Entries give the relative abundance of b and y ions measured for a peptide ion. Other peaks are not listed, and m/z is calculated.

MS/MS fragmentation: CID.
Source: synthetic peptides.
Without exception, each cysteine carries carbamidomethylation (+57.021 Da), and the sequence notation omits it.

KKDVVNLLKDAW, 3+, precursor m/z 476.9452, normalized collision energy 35
205.097	17	y(1)
276.134	4	y(2)
285.684	6	b(5)^2
316.674	6	y(5)^2
342.706	4	b(6)^2
372.224	2	b(3)
373.216	12	y(6)^2
391.161	27	y(3)
399.248	26	b(7)^2
430.237	16	y(7)^2
455.790	26	b(8)^2
471.293	21	b(4)
519.256	36	y(4)
519.837	12	b(9)^2
570.361	25	b(5)
577.351	4	b(10)^2
586.819	1	y(10)^2
612.869	78	b(11)^2
632.340	100	y(5)
650.867	11	y(11)^2
684.404	6	b(6)
745.424	25	y(6)
797.488	4	b(7)
859.467	18	y(7)

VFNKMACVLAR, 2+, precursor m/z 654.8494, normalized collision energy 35
246.156	4	y(2)
247.144	6	b(2)
359.240	5	y(3)
361.187	6	b(3)
458.309	5	y(4)
474.760	10	y(8)^2
489.282	10	b(4)
531.781	50	y(9)^2
567.794	1	b(10)^2
605.315	28	y(10)^2
618.339	27	y(5)
620.323	18	b(5)
689.376	67	y(6)
691.360	7	b(6)
820.417	100	y(7)
851.390	2	b(7)
948.512	19	y(8)
950.459	4	b(8)
1062.555	14	y(9)
1063.543	12	b(9)
1134.580	4	b(10)

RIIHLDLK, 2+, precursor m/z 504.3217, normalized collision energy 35
147.113	2	y(1)
260.197	44	y(2)
375.224	35	y(3)
383.277	4	b(3)
431.269	16	b(7)^2
488.308	5	y(4)
520.335	5	b(4)
625.367	2	y(5)
633.419	7	b(5)
738.451	1	y(6)
748.446	100	b(6)
851.535	1	y(7)
861.531	17	b(7)

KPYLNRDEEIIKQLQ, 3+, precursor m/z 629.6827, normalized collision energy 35
226.155	3	b(2)
260.160	4	y(2)
371.745	2	y(6)^2
388.219	2	y(3)
389.218	1	b(3)
436.266	3	y(7)^2
444.240	4	b(7)^2
500.787	3	y(8)^2
502.302	2	b(4)
508.762	4	b(8)^2
516.314	7	y(4)
573.283	5	b(9)^2
616.345	3	b(5)
636.351	1	y(10)^2
686.367	24	b(11)^2
693.373	4	y(11)^2
742.482	6	y(6)
749.915	18	y(12)^2
814.444	17	b(13)^2
831.446	29	y(13)^2
871.525	50	y(7)
879.973	100	y(14)^2
887.473	4	b(7)
1000.567	4	y(8)
1371.727	3	b(11)

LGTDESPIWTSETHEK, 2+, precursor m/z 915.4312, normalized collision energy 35
276.155	2	y(2)
387.187	6	b(4)
413.214	3	y(3)
514.262	11	y(4)
516.230	5	b(5)
565.777	2	y(9)^2
603.262	10	b(6)
614.304	5	y(10)^2
643.305	11	y(5)
657.820	5	y(11)^2
700.315	5	b(7)
722.341	10	y(12)^2
730.337	32	y(6)
777.857	5	b(14)^2
779.855	13	y(13)^2
813.399	19	b(8)
830.378	21	y(14)^2
831.384	50	y(7)
842.378	18	b(15)^2
858.889	10	y(15)^2
999.478	15	b(9)
1017.464	50	y(8)
1100.526	6	b(10)
1130.548	8	y(9)
1227.600	100	y(10)
1314.632	39	y(11)
1316.600	10	b(12)
1417.648	2	b(13)
1443.675	10	y(12)
1554.707	5	b(14)
1558.702	2	y(13)
1683.750	5	b(15)

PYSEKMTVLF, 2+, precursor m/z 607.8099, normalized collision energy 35
261.123	11	b(2)
279.170	25	y(2)
348.155	7	b(3)
378.239	2	y(3)
419.194	11	b(7)^2
468.728	29	b(8)^2
477.198	16	b(4)
479.286	3	y(4)
525.270	100	b(9)^2
559.284	2	y(9)^2
736.333	7	b(6)
738.422	6	y(6)
837.381	8	b(7)
867.464	4	y(7)
936.450	43	b(8)
954.496	50	y(8)
1049.534	32	b(9)
1117.560	5	y(9)

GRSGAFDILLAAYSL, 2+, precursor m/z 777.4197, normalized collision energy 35
219.134	2	y(2)
301.162	1	b(3)
346.162	1	b(7)^2
382.197	27	y(3)
429.220	4	b(5)
453.234	14	y(4)
459.246	2	b(9)^2
515.788	8	b(10)^2
524.271	23	y(5)
551.306	14	b(11)^2
576.289	16	b(6)
586.825	37	b(12)^2
637.356	25	y(6)
668.356	53	b(13)^2
691.316	15	b(7)
711.872	40	b(14)^2
750.440	18	y(7)
804.400	36	b(8)
863.524	5	y(8)
917.484	49	b(9)
978.551	3	y(9)
1030.568	92	b(10)
1101.605	100	b(11)
1125.619	3	y(10)
1172.642	98	b(12)
1196.656	2	y(11)
1335.706	22	b(13)